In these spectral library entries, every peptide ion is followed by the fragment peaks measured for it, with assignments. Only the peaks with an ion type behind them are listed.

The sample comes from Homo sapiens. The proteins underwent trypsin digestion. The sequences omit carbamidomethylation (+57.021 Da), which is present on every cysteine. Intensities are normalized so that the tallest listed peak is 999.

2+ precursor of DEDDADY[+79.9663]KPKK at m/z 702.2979
(360.099 199) b3
(372.260 168) y3
(475.132 257) b4
(500.356 224) y4
(522.739 540) y8^2
(580.257 851) y9^2
(635.772 229) y10-H2O^2
(644.775 329) y10^2
(645.279 501) y10^2+i
(653.300 287) precursor-H3PO4^2
(693.286 814) precursor-H2O^2
(743.384 364) y5
(858.413 702) y6
(929.451 999) y7
(1159.498 521) y9
Posterior probability: 90%

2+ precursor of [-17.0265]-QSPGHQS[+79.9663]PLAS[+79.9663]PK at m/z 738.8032
(244.164 51) y2
(411.161 90) y3
(490.208 85) b5
(590.776 92) y11-H3PO4^2
(600.259 58) b6-H2O
(618.261 66) b6
(687.277 65) b7-H3PO4
(689.812 999) precursor-H3PO4^2
(692.338 102) y6
(729.791 64) precursor-H2O^2
(859.333 44) y7
(889.417 48) y8-H3PO4
Posterior probability: 99%